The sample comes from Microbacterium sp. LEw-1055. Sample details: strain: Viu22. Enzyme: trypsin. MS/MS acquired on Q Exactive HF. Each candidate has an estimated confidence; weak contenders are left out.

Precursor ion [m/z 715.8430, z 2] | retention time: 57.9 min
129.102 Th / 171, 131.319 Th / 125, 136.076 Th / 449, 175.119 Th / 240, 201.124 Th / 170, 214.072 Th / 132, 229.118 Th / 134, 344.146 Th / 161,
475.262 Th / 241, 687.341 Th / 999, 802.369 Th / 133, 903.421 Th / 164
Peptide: ADLDLTDPDAAASR (90%)
Backbone bonds with an ion: 5 of 13; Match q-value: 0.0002; Observed mass: 1429.671 Da; Order not shown by the fragments: A1-L5, P8-D9, A10-S13
Fragment assignments:
mz,ion
175.119,y_1
201.124,internal-DL-28
229.118,internal-DL
344.146,internal-DLD
475.262,y_5
687.341,y_7
802.369,y_8
903.421,y_9